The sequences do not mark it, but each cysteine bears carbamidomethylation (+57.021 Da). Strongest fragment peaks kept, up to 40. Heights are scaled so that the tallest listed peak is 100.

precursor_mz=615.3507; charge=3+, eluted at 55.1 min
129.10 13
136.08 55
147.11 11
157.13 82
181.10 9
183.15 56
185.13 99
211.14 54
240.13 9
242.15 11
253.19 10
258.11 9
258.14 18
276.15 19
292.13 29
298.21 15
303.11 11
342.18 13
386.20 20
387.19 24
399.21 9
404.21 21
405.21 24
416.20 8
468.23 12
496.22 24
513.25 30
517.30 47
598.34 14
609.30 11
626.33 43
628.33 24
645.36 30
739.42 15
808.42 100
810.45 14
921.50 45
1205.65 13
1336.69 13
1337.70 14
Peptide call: ALLPLMGNILYQLQEK (confidence 0.99)
Theoretical neutral mass: 1843.0277 Da; Error: +1.4 ppm; Explained intensity: 90%; Bonds covered: 12 of 15; Protein: Phenylalanine and histidine ammonia-lyase (COPRO5265_0906, B5Y8Z0); Residues: 327-342; Precursor neutral mass: 1843.030 Da; Residues the ladder does not order: A1-L2, P4-L5, G7-N8
Peak identities: 129.10 -> y1-H2O | 136.08 -> Imm-Y | 147.11 -> y1 | 157.13 -> a2 | 183.15 -> internal-LP-CO | 185.13 -> b2 | 211.14 -> internal-LP | 242.15 -> internal-QL | 258.11 -> internal-QE | 258.14 -> y2-H2O | 276.15 -> y2 | 292.13 -> internal-YQ | 298.21 -> b3 | 303.11 -> internal-MGN | 342.18 -> internal-PLM | 386.20 -> y3-H2O | 387.19 -> y3-NH3 | 399.21 -> internal-PLMG | 404.21 -> y3 | 405.21 -> internal-LYQ | 416.20 -> internal-LMGN | 513.25 -> internal-PLMGN | 517.30 -> y4 | 626.33 -> internal-PLMGNI | 628.33 -> y5-NH3 | 645.36 -> y5 | 808.42 -> y6 | 810.45 -> b8 | 921.50 -> y7 | 1205.65 -> y10 | 1336.69 -> y11 | 1337.70 -> y11 M+1

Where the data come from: Conditions of this sample: organism: SEM1b microbial consortium (Ruminiclostridium thermocellum, Coprothermobacter proteolyticus, Methanothermobacter thermautotrophicus and others); material: cells from culture; medium: spruce cellulose medium; time: 18 h. Enzyme: trypsin. For these measurements the instrument was Q Exactive and fragmentation was done by HCD.